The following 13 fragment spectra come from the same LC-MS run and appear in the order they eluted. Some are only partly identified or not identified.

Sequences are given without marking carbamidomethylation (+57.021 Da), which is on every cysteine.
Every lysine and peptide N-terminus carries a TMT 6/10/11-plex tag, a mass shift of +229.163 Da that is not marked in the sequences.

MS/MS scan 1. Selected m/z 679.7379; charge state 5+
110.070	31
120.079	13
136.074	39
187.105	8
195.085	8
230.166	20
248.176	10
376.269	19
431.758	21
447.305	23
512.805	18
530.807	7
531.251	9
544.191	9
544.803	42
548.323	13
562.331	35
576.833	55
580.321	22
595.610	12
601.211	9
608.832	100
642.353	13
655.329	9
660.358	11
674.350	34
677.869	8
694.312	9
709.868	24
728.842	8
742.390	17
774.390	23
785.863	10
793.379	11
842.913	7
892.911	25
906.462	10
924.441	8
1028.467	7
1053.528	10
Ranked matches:
1) KM(ox)GAPEAGMAEYLFDKHTLGHGDES (0.90)
Bonds covered: 11 of 24
Fragment ions:
b8 2+: 608.832
b6 2+: 544.803
Y immonium: 136.074
b9 2+: 674.350
H immonium: 110.070
b10 2+: 709.868
b11 2+: 774.390
b7 2+: 580.321
b4 2+: 431.758
whole tag: 230.166
F immonium: 120.079
y10 2+: 655.329
y6: 601.211
y5: 544.191
internal GH: 195.085
y14 2+: 924.441
y13 2+: 842.913

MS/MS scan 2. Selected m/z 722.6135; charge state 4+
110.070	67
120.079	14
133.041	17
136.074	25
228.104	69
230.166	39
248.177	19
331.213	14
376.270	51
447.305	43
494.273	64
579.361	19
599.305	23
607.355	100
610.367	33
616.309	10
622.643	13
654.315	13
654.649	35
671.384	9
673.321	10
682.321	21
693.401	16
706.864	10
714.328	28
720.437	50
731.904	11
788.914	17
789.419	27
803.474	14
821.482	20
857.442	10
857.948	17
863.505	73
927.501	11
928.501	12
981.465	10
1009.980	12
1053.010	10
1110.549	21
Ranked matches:
1) TYILTCEHDVLRDDGIM(ox)YAK (0.99)
Bonds covered: 11 of 19
Fragment ions:
b3: 607.355
y6-CH4SO: 863.505
H immonium: 110.070
b2: 494.273
y1: 376.270
b4: 720.437
y2: 447.305
whole tag: 230.166
y3: 610.367
Y immonium: 136.074
b7: 1110.549
b5: 821.482
a3: 579.361
C(cam) immonium: 133.041
y4-CH4SO: 693.401
b1: 331.213
b5-H2O: 803.474
b14 3+: 654.315
y6 isotope: 928.501
y6: 927.501
b15 3+: 673.321

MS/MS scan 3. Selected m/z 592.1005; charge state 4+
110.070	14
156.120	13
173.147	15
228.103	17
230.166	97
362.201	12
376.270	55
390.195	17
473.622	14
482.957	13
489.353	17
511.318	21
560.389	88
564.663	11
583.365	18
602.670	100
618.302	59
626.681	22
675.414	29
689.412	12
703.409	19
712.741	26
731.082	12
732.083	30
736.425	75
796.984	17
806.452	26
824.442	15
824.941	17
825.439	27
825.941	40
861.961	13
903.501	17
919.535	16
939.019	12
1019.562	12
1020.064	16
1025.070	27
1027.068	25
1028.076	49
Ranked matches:
1) CLDKNKLMDALK (0.99)
Bonds covered: 8 of 11
Fragment ions:
b9 3+: 602.670
whole tag: 230.166
y3: 560.389
b3: 618.302
y1: 376.270
y4: 675.414
y5: 806.452
y9 3+: 583.365
b1: 390.195
y2: 489.353
b9 2+: 903.501
y6: 919.535
b6 3+: 482.957
a1: 362.201
b10 2+: 939.019

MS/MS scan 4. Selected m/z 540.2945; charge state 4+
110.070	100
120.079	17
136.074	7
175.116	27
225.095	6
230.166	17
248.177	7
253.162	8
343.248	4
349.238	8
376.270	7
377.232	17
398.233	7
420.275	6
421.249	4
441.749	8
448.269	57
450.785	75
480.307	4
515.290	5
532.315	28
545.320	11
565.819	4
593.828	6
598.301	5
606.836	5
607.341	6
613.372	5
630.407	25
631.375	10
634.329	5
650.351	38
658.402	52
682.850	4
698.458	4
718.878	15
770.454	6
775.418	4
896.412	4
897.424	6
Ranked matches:
1) FAPLHSM(ox)NDLRVPFIR (0.99)
Bonds covered: 9 of 15
Fragment ions:
H immonium: 110.070
y7 2+: 450.785
b2: 448.269
b4: 658.402
y4: 532.315
y1: 175.116
a4: 630.407
b1: 377.232
whole tag: 230.166
F immonium: 120.079
b3: 545.320
b6 2+: 441.749
a1: 349.238
b5 2+: 398.233
internal HS: 225.095
a2: 420.275
y6-NH3: 770.454
y4-NH3: 515.290

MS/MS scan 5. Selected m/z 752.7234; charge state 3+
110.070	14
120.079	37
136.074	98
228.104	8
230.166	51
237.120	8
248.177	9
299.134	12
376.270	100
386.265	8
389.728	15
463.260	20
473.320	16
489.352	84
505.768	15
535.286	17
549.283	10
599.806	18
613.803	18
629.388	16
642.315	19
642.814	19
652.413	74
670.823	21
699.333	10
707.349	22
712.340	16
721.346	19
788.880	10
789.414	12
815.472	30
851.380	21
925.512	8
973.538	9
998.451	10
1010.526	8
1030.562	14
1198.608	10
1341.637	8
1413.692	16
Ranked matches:
1) RFLCFGSEGGTYYIK (0.99)
Bonds covered: 10 of 14
Fragment ions:
y1: 376.270
Y immonium: 136.074
y2: 489.352
y3: 652.413
whole tag: 230.166
F immonium: 120.079
y4: 815.472
b10 2+: 670.823
b9 2+ isotope: 642.814
b9 2+: 642.315
b11 2+: 721.346
b8 2+: 613.803
b11-H2O 2+: 712.340
b3-NH3: 629.388
b6 2+: 505.768
y7: 1030.562
b4-NH3: 789.414
b7 2+: 549.283
y6: 973.538
b1: 386.265
b6: 1010.526

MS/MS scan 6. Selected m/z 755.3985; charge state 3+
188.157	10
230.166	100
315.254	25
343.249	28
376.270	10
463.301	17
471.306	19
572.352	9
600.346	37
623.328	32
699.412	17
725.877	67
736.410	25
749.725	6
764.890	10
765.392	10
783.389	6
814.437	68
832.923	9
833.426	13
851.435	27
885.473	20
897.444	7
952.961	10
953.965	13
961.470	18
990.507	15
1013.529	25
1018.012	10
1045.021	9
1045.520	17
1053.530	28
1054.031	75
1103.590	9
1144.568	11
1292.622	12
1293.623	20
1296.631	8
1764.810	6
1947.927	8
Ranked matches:
1) IQEVDAQMLRDICSK (0.99)
Bonds covered: 13 of 14
Fragment ions:
whole tag: 230.166
b5: 814.437
y10 2+: 725.877
b3: 600.346
y3: 623.328
b1: 343.249
y5: 851.435
a1: 315.254
y4: 736.410
b7: 1013.529
b6: 885.473
b2: 471.306
y14 2+: 961.470
y2: 463.301
b4: 699.412
y6-NH3: 990.507
y5-H2O: 833.426
b8: 1144.568
y1: 376.270
b11 2+ isotope: 765.392
b11 2+: 764.890
y14-NH3 2+: 952.961
y12 2+: 832.923
y7-NH3: 1103.590
a3: 572.352
y13 2+: 897.444
precursor-NH3 3+: 749.725
y11 2+: 783.389

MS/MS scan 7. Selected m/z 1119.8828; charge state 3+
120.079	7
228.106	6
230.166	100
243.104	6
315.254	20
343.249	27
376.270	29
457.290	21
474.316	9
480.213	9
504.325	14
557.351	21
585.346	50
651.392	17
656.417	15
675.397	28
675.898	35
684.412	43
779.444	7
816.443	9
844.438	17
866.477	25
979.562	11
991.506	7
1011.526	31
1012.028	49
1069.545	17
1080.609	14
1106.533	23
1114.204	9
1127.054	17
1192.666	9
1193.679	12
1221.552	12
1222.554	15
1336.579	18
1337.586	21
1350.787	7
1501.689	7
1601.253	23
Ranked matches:
1) LNQVCFDDDGTSSPQDRLTLSQFQK (0.99)
Bonds covered: 18 of 24
Fragment ions:
whole tag: 230.166
b3: 585.346
y16 2+ isotope: 1012.028
b4: 684.412
y9 2+ isotope: 675.898
y16 2+: 1011.526
y1: 376.270
y9 2+: 675.397
b1: 343.249
y5: 866.477
b7: 1106.533
b2: 457.290
a3: 557.351
b9 isotope: 1337.586
a1: 315.254
b9: 1336.579
y3: 651.392
b5: 844.438
a4: 656.417
b8 isotope: 1222.554
y7: 1080.609
y2: 504.325
b8: 1221.552
y8: 1193.679
y6: 979.562
precursor-NH3 3+: 1114.204
a5: 816.443
b6: 991.506
y4: 779.444
F immonium: 120.079
internal NQ: 243.104

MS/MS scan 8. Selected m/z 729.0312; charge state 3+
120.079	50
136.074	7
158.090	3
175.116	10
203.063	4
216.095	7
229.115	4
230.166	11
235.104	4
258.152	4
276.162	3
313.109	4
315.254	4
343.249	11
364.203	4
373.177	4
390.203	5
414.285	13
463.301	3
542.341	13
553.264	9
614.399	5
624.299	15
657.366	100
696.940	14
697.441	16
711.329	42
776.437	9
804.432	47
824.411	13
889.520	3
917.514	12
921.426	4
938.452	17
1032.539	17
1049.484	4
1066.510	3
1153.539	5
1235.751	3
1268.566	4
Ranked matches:
1) LAQDFLDSQNLSAYNTR (0.99)
Bonds covered: 16 of 16
Fragment ions:
b4: 657.366
F immonium: 120.079
b5: 804.432
y6: 711.329
y8: 938.452
b7: 1032.539
y5: 624.299
y7: 824.411
b2: 414.285
b3: 542.341
b6: 917.514
whole tag: 230.166
b1: 343.249
y1: 175.116
y4: 553.264
a5: 776.437
Y immonium: 136.074
internal SQ: 216.095
y3: 390.203
y10: 1153.539
y2-H2O: 258.152
a1: 315.254
y11: 1268.566
y3-NH3: 373.177
y9-NH3: 1049.484
y8-NH3: 921.426
internal LD: 229.115
internal DS: 203.063
internal AY: 235.104
y2: 276.162
a6: 889.520
y9: 1066.510
y1-NH3: 158.090

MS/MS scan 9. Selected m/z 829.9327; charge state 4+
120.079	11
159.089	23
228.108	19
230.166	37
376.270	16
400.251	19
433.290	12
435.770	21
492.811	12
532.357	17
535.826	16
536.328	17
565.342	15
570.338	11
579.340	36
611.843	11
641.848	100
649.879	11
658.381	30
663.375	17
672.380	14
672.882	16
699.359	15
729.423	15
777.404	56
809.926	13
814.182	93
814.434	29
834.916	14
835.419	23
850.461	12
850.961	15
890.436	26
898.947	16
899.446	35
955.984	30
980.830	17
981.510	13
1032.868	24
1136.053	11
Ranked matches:
1) M(ox)KEALSSWLQDGVDGFQFRDVGK (0.90)
Bonds covered: 8 of 22
Fragment ions:
y9 2+: 641.848
y12 2+: 777.404
whole tag: 230.166
y14-NH3 2+: 890.436
W immonium: 159.089
y13 2+ isotope: 835.419
y3: 532.357
y1: 376.270
y14 2+: 898.947
y10 2+: 699.359
y13 2+: 834.916
y2: 433.290
F immonium: 120.079

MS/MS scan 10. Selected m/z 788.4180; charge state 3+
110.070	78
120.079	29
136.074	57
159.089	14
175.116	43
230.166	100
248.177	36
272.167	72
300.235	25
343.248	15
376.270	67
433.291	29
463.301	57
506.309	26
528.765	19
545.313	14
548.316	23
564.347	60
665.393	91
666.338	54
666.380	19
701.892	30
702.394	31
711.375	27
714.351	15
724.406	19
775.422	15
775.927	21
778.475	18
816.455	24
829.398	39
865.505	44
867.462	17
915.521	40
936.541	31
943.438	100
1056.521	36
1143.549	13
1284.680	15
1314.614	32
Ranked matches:
1) LYCYNLSGNLASLTTSK (0.99)
Bonds covered: 15 of 16
Fragment ions:
whole tag: 230.166
b5: 943.438
y4: 665.393
y1: 376.270
y3: 564.347
y2: 463.301
Y immonium: 136.074
b3: 666.338
y6: 865.505
b4: 829.398
b6: 1056.521
b9: 1314.614
y12-NH3 2+: 702.394
y7: 936.541
y12-H2O 2+: 701.892
b2: 506.309
y5: 778.475
b1: 343.248
b7: 1143.549

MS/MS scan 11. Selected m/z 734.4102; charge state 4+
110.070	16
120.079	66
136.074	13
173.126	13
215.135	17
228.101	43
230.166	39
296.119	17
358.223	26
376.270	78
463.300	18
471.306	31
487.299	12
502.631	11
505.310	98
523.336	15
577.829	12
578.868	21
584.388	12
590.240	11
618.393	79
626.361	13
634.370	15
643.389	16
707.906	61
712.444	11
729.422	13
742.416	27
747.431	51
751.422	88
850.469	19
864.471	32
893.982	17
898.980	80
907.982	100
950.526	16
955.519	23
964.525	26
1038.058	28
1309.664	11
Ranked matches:
1) QLLQSKEESPESLFLELEK (0.99)
Bonds covered: 16 of 18
Fragment ions:
b12 2+: 907.982
y2: 505.310
b9 2+: 751.422
b12-H2O 2+: 898.980
y3: 618.393
y1: 376.270
F immonium: 120.079
b8 2+: 707.906
y4: 747.431
whole tag: 230.166
b11 2+: 864.471
b2: 471.306
b14 2+: 1038.058
b9-H2O 2+: 742.416
b1: 358.223
b13 2+: 964.525
b13-H2O 2+: 955.519
b6 2+: 578.868
b7 2+: 643.389
y4-H2O: 729.422
b3: 584.388
y2-H2O: 487.299
b4: 712.444

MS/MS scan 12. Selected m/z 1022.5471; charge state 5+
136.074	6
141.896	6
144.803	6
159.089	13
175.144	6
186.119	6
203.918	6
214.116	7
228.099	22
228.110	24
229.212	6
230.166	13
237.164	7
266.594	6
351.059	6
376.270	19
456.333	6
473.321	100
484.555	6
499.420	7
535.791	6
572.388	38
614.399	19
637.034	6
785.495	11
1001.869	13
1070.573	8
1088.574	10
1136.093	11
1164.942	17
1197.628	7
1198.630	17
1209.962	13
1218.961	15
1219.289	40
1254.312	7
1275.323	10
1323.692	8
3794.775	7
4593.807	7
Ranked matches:
1) LLGTPTEEQWPAM(ox)TKLPDYKPYPMYPATTSLVNVVPK (0.65)
2) LLGTPTEEQWPAMTKLPDYKPYPM(ox)YPATTSLVNVVPK (0.25)
Fragment ions for the leading candidate:
y2: 473.321
b25 3+ isotope: 1219.289
y3: 572.388
y1: 376.270
b4: 614.399
b9: 1198.630
b25 3+: 1218.961
whole tag: 230.166
W immonium: 159.089
b20 3+: 1001.869
y5: 785.495
b22 3+: 1088.574
b8: 1070.573
internal VN: 214.116
y2 2+: 237.164
b2: 456.333
Y immonium: 136.074
internal VN-CO: 186.119

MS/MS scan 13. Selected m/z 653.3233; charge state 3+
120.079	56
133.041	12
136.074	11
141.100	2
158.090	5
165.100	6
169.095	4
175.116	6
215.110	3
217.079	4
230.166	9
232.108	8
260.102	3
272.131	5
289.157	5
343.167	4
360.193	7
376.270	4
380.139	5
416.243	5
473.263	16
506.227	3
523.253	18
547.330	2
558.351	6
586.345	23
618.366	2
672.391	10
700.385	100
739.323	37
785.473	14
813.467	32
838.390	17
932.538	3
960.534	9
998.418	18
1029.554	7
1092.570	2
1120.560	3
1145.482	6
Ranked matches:
1) WGLNIFCVSEYAGGR (0.99)
Bonds covered: 12 of 14
Fragment ions:
b4: 700.385
F immonium: 120.079
y7: 739.323
b5: 813.467
b3: 586.345
y9: 998.418
y5: 523.253
y8: 838.390
b2: 473.263
a5: 785.473
C(cam) immonium: 133.041
Y immonium: 136.074
a4: 672.391
whole tag: 230.166
b6: 960.534
internal CV-CO: 232.108
y4: 360.193
a3: 558.351
y1: 175.116
y10: 1145.482
y1-NH3: 158.090
y3: 289.157
b1: 416.243
y3-NH3: 272.131
internal SEY: 380.139
internal SE: 217.079
y4-NH3: 343.167
a6: 932.538
y5-NH3: 506.227
internal CV: 260.102
y2-NH3: 215.110
b7: 1120.560
a7: 1092.570

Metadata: The sample was prepared from Mus musculus. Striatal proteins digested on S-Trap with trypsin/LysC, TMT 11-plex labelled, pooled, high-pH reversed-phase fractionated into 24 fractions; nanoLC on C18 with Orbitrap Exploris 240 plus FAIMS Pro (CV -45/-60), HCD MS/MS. Sample conditions: run type: fraction series; material: striatum; mixed conditions: vehicle + L-dopa and sitagliptin + L-dopa; fraction: fraction 03. Proteolysis was carried out with trypsin. Instrument and fragmentation method: Orbitrap Exploris 240, HCD.